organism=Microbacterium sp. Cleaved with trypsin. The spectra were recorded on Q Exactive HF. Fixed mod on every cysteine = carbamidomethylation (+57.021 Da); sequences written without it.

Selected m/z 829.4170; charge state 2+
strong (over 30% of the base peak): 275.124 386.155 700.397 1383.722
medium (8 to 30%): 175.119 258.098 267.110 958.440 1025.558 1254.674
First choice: HHETGAPLDPSIVER (confidence 90%)
Theoretical neutral mass: 1656.8220 Da
Bonds covered: 5 of 14
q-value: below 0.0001
Precursor neutral mass: 1656.819 Da
Fragment annotation:
175.12  y1
700.40  y6
1025.56  y9
1254.67  y12
1383.72  y13
275.12  b2
958.44  b9
386.16  b3-H2O
267.11  internal HE